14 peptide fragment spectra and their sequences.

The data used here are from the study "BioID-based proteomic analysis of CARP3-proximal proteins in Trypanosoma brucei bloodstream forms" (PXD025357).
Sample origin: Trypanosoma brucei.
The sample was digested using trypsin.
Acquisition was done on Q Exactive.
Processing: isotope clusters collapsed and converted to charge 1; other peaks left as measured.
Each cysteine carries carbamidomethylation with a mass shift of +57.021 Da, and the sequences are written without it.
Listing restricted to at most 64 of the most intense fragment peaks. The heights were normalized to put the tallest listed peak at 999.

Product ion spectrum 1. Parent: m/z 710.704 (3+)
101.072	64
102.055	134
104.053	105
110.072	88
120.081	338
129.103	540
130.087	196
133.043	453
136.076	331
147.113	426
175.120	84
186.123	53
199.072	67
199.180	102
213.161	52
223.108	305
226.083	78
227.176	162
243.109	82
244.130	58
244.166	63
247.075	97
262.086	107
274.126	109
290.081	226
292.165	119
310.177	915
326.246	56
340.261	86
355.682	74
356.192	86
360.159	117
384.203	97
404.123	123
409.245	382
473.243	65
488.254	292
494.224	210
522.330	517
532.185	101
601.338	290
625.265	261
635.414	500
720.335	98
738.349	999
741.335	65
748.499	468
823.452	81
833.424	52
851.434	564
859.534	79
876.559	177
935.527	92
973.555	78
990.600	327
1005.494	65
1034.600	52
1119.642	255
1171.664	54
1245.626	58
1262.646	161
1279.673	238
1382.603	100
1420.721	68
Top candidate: SYKDMLICENQLLLVYK
Certainty: near certain, 99%
Mods: only the fixed ones
Calculated monoisotopic mass: 2129.0901 Da
Peak assignments: 147.11: y1 +K; 310.18: y2 +Y; 409.25: y3 +V; 522.33: y4 +L; 635.41: y5 +L; 748.50: y6 +L; 876.56: y7 +Q; 990.60: y8 +N; 1119.64: y9 +E; 1279.67: y10 +C; 494.22: b4; 625.27: b5 +M; 738.35: b6 +L; 851.43: b7 +I; 1382.60: b11; 129.10: y1-H2O; 130.09: y1-NH3; 292.17: y2-H2O; 859.53: y7-NH3; 1262.65: y10-NH3; 720.34: b6-H2O; 833.42: b7-H2O; 223.11: a2; 199.18: LI-CO internal; 213.16: LV internal; 227.18: LI internal; 243.11: NQ internal; 244.13: KD internal; 247.08: DM internal; 262.09: CE-CO internal; 290.08: CE internal; 326.25: LLV internal; 340.26: LLL internal; 356.19: NQL internal; 360.16: DML internal; 404.12: CEN internal; 473.24: DMLI internal; 488.25: KDML internal; 532.19: CENQ internal; 101.07: imm Q; 102.06: imm E; 104.05: imm M; 133.04: imm C(cam); 136.08: imm Y

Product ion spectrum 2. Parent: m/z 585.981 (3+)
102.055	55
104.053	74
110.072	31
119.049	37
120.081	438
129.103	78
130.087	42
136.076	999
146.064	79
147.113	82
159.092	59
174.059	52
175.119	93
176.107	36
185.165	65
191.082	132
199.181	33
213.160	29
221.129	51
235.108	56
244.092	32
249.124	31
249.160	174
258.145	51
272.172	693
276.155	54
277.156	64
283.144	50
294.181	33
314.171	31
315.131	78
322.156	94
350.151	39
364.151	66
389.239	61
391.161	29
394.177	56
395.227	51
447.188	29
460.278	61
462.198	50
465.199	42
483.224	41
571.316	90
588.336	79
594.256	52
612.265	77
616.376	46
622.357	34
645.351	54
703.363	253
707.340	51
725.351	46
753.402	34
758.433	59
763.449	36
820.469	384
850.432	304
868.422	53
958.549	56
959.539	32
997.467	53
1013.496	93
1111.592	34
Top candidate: YLEYDKFLLIADPR
Certainty: very likely, 90%
Mods: none
Calculated monoisotopic mass: 1754.9243 Da
Peak assignments: 175.12: y1 +R; 272.17: y2 +P; 571.32: y5 +IAD; 277.16: b2 +YL; 249.16: a2; 102.06: imm E; 120.08: imm F; 136.08: imm Y

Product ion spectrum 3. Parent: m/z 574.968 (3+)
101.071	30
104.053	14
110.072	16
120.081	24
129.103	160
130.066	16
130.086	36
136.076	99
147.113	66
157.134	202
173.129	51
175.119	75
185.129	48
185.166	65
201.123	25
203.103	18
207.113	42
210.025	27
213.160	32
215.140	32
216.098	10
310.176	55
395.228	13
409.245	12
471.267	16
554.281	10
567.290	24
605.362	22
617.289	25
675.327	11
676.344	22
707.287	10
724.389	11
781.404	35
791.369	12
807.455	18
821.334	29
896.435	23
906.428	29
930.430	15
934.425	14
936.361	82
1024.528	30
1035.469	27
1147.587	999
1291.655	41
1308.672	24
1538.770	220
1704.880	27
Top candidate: ALTEQGVKDGSEVVYK
Certainty: near certain, 99%
Mods: none
Calculated monoisotopic mass: 1721.8836 Da
Peak assignments: 147.11: y1 +K; 310.18: y2 +Y; 409.25: y3 +V; 724.39: y6 +SEV; 781.40: y7 +G; 896.44: y8 +D; 1024.53: y9 +K; 1308.67: y12 +QGV; 1538.77: y14 +TE; 185.13: b2 +AL; 129.10: y1-H2O; 130.09: y1-NH3; 1291.66: y12-NH3; 157.13: a2; 101.07: imm Q; 136.08: imm Y

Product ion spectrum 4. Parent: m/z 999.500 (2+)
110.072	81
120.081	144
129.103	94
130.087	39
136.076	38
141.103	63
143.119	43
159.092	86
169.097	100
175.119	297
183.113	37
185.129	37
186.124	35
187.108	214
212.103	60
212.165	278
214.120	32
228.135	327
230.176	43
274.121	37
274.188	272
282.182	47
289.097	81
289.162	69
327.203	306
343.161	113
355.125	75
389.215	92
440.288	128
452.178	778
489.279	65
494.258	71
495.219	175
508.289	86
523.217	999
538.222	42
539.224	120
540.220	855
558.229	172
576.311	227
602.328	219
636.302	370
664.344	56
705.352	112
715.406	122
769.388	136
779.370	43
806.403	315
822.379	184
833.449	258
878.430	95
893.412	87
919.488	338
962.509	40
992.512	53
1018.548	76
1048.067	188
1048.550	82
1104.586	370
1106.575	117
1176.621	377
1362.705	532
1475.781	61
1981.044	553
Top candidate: (pyro)-QQDPALWASVLTESSINR
Certainty: near certain, 99%
Mods: cyclisation to pyroglutamate on the N-terminus
Calculated monoisotopic mass: 1996.9854 Da
Peak assignments: 175.12: y1 +R; 289.16: y2 +N; 489.28: y4 +SI; 576.31: y5 +S; 705.35: y6 +E; 806.40: y7 +T; 919.49: y8 +L; 1018.55: y9 +V; 1176.62: y11 +AS; 1362.71: y12 +W; 1475.78: y13 +L; 355.13: b3 +(pyro)-QQD; 452.18: b4 +P; 523.22: b5 +A; 636.30: b6 +L; 822.38: b7 +W; 893.41: b8 +A; 212.10: a2; 495.22: a5; 141.10: PA-CO internal; 169.10: PA internal; 185.13: AL internal; 187.11: SV internal; 228.14: IN internal; 282.18: PAL internal; 159.09: imm W

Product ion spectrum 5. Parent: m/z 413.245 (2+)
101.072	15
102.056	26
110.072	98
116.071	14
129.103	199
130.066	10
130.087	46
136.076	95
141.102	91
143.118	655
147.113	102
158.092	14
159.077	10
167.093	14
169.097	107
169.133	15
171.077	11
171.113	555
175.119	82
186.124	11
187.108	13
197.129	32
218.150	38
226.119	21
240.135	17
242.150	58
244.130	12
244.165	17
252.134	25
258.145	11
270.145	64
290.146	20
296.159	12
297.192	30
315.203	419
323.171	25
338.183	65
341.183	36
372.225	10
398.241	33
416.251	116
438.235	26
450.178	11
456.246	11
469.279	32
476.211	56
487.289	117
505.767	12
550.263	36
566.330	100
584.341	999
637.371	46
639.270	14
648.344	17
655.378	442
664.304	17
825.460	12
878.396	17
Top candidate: AVAPATPAK
Certainty: near certain, 99%
Mods: none
Calculated monoisotopic mass: 824.4756 Da
Peak assignments: 147.11: y1 +K; 218.15: y2 +A; 315.20: y3 +P; 416.25: y4 +T; 487.29: y5 +A; 584.34: y6 +P; 655.38: y7 +A; 171.11: b2 +AV; 242.15: b3 +A; 129.10: y1-H2O; 130.09: y1-NH3; 297.19: y3-H2O; 398.24: y4-H2O; 469.28: y5-H2O; 566.33: y6-H2O; 637.37: y7-H2O; 143.12: a2; 141.10: AP-CO internal; 169.10: AP internal; 240.14: APA internal; 252.13: PAT-H2O internal; 270.15: PAT internal; 341.18: APAT internal; 438.24: PATPA internal

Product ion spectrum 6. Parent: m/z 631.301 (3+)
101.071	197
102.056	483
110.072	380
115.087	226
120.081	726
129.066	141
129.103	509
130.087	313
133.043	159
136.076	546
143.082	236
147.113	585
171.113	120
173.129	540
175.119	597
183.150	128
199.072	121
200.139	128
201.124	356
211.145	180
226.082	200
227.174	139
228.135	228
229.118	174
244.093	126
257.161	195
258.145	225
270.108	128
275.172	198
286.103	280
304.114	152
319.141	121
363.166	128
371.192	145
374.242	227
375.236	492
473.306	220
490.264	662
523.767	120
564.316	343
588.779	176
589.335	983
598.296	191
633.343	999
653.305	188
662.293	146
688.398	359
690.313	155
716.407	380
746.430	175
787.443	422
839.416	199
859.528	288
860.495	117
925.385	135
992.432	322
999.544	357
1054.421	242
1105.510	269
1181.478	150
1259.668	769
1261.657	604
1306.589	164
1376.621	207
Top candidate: AALDCTVEGDNICVVQK
Certainty: near certain, 99%
Mods: only the fixed ones
Calculated monoisotopic mass: 1890.8815 Da
Peak assignments: 147.11: y1 +K; 275.17: y2 +Q; 374.24: y3 +V; 473.31: y4 +V; 633.34: y5 +C; 746.43: y6 +I; 143.08: b2 +AA; 371.19: b4 +LD; 129.10: y1-H2O; 130.09: y1-NH3; 257.16: y2-H2O; 258.15: y2-NH3; 115.09: a2; 101.07: imm Q; 102.06: imm E; 133.04: imm C(cam)

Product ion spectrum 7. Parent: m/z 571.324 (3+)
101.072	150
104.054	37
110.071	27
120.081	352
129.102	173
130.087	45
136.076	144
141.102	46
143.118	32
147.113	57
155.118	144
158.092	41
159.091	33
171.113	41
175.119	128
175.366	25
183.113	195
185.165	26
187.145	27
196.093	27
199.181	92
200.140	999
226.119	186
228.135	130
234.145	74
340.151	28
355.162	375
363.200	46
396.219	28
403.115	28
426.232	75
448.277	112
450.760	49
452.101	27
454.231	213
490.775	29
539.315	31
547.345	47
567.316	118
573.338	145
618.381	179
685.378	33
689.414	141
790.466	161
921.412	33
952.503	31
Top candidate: NIPQEVLQTAAVTLSK
Certainty: near certain, 99%
Mods: none
Calculated monoisotopic mass: 1710.9516 Da
Peak assignments: 147.11: y1 +K; 234.15: y2 +S; 448.28: y4 +TL; 547.35: y5 +V; 618.38: y6 +A; 689.41: y7 +A; 790.47: y8 +T; 228.14: b2 +NI; 129.10: y1-H2O; 130.09: y1-NH3; 450.76: y9-H2O++; 200.14: a2; 355.16: PQE internal; 454.23: PQEV internal; 567.32: PQEVL internal; 101.07: imm Q

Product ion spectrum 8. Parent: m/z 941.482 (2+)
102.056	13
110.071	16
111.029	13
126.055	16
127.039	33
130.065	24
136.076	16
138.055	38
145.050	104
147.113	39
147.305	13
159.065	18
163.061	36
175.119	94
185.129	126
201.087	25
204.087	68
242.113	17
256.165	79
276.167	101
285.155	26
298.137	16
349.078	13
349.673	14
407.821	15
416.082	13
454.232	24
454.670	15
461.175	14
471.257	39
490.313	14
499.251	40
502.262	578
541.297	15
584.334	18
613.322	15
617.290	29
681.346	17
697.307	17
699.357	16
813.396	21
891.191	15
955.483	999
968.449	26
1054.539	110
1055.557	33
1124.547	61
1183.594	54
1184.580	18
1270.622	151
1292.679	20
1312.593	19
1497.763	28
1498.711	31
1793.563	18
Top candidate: LAAEGGLSEVPLQDPETR
Certainty: near certain, 99%
Mods: none
Calculated monoisotopic mass: 1880.9480 Da
Peak assignments: 175.12: y1 +R; 276.17: y2 +T; 502.26: y4 +PE; 617.29: y5 +D; 955.48: y8 +PLQ; 1183.59: y10 +EV; 1270.62: y11 +S; 1497.76: y14 +GGL; 185.13: b2 +LA; 256.17: b3 +A; 499.25: b6 +EGG; 471.26: a6; 201.09: AE internal; 454.23: PLQD internal; 102.06: imm E

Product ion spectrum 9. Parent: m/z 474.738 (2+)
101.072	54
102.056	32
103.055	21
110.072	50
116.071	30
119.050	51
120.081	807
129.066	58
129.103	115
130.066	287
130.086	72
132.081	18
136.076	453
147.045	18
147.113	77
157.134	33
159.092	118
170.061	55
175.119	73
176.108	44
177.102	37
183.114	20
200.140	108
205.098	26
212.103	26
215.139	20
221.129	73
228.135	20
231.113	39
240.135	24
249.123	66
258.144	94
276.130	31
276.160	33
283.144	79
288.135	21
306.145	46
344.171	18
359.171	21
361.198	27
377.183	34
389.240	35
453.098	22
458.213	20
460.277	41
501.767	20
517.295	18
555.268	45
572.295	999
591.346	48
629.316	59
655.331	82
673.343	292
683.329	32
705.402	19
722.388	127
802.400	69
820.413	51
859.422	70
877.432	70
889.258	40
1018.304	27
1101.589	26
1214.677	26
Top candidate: AGFTPNWR
Certainty: near certain, 99%
Mods: none
Calculated monoisotopic mass: 947.4613 Da
Peak assignments: 175.12: y1 +R; 361.20: y2 +W; 572.30: y4 +PN; 673.34: y5 +T; 820.41: y6 +F; 877.43: y7 +G; 129.07: b2 +AG; 377.18: b4 +FT; 344.17: y2-NH3; 458.21: y3-NH3; 555.27: y4-NH3; 655.33: y5-H2O; 802.40: y6-H2O; 859.42: y7-H2O; 359.17: b4-H2O; 101.07: a2; 177.10: GF-CO internal; 205.10: GF internal; 212.10: PN internal; 221.13: FT-CO internal; 231.11: FT-H2O internal; 249.12: FT internal; 288.14: GFT-H2O internal; 306.15: GFT internal; 120.08: imm F; 159.09: imm W

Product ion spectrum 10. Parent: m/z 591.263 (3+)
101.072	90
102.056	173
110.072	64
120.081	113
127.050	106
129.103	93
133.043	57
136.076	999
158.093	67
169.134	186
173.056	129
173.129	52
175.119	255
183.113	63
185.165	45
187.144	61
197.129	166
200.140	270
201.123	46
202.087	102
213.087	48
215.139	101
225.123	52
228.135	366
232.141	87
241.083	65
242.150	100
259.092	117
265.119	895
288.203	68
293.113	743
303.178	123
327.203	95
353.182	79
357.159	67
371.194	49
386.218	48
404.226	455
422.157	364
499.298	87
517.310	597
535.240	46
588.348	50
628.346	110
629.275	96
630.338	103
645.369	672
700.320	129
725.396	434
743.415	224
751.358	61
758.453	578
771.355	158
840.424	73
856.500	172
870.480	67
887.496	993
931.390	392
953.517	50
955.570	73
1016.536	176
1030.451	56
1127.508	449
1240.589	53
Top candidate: GDEETLPVCAAGEMHR
Certainty: very likely, 90%
Mods: only the fixed ones
Calculated monoisotopic mass: 1770.7665 Da
Peak assignments: 175.12: y1 +R; 629.28: y5; 700.32: y6 +A; 771.36: y7 +A; 931.39: y8 +C; 1030.45: y9 +V; 1127.51: y10 +P; 1240.59: y11 +L; 173.06: b2 +GD; 158.09: y1-NH3; 102.06: imm E; 110.07: imm H; 133.04: imm C(cam)

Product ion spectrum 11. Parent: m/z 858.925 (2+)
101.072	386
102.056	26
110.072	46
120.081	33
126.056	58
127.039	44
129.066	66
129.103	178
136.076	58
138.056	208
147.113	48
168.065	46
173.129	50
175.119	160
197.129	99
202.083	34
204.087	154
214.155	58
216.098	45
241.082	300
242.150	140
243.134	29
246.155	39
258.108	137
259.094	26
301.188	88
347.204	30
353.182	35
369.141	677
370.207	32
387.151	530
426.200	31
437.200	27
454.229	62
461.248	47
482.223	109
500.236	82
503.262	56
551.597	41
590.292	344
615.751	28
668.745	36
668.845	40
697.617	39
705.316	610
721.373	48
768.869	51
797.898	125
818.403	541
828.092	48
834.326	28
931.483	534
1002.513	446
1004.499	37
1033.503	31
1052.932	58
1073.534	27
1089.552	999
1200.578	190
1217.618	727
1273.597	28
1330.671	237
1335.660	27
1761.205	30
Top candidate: EEQIQSALLDENTAR
Certainty: near certain, 99%
Mods: none
Calculated monoisotopic mass: 1715.8326 Da
Peak assignments: 175.12: y1 +R; 246.16: y2 +A; 347.20: y3 +T; 461.25: y4 +N; 590.29: y5 +E; 705.32: y6 +D; 818.40: y7 +L; 931.48: y8 +L; 1002.51: y9 +A; 1089.55: y10 +S; 1217.62: y11 +Q; 259.09: b2 +EE; 387.15: b3 +Q; 500.24: b4 +I; 1200.58: y11-NH3; 721.37: y13-NH3++; 241.08: b2-H2O; 369.14: b3-H2O; 482.22: b4-H2O; 102.06: a1; 214.16: QI-CO internal; 216.10: QS internal; 242.15: QI internal; 258.11: EQ internal; 370.21: QIQ internal; 101.07: imm Q

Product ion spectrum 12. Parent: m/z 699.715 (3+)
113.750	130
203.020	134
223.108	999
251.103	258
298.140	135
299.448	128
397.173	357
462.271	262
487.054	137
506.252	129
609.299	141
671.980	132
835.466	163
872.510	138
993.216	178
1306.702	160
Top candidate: SYIAALALTTEQLIM(ox)PFAK
Certainty: very likely, 90%
Mods: oxidation on M15
Calculated monoisotopic mass: 2096.1228 Da
Peak assignments: 462.27: y4; 609.30: y5 +M(ox); 835.47: y7 +LI; 251.10: b2 +SY; 506.25: b5 +IAA; 223.11: a2

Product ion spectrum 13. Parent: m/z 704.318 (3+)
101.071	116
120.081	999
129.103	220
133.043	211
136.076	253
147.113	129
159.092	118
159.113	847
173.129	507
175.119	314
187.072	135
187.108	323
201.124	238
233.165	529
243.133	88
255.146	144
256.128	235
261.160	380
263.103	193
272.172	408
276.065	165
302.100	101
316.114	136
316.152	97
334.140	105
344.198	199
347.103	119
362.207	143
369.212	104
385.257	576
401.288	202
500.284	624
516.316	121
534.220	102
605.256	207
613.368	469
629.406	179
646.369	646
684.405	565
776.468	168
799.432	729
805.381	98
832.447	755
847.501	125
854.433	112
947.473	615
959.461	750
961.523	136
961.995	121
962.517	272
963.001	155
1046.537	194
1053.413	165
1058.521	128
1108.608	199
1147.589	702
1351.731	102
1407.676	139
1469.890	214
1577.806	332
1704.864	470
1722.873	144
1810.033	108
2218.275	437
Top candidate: AAFDEAFDADVCDALDLPR
Certainty: near certain, 99%
Mods: only the fixed ones
Calculated monoisotopic mass: 2109.9313 Da
Peak assignments: 175.12: y1 +R; 272.17: y2 +P; 385.26: y3 +L; 500.28: y4 +D; 613.37: y5 +L; 684.41: y6 +A; 799.43: y7 +D; 959.46: y8 +C; 534.22: b5; 605.26: b6 +A; 1053.41: b10; 255.15: y2-NH3; 302.10: DAD internal; 316.11: DEA internal; 334.14: AFD internal; 347.10: CDA internal; 120.08: imm F; 133.04: imm C(cam)

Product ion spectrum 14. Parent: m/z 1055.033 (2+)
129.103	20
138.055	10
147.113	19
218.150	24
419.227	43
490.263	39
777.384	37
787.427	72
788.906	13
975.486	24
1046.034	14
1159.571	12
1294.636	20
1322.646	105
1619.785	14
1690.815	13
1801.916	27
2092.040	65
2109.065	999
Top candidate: (pyro)-QPVPESRPTPSYPTVASNAK
Certainty: very likely, 90%
Mods: cyclisation to pyroglutamate on the N-terminus
Calculated monoisotopic mass: 2108.0538 Da
Peak assignments: 147.11: y1 +K; 218.15: y2 +A; 419.23: y4 +SN; 490.26: y5 +A; 787.43: y8 +PTV; 1801.92: y17; 777.38: b7; 975.49: b9 +PT; 1159.57: b11 +PS; 1322.65: b12 +Y; 1619.79: b15 +PTV; 1690.82: b16 +A; 129.10: y1-H2O; 1294.64: a12; 1046.03: prec-H2O++; 2109.07: prec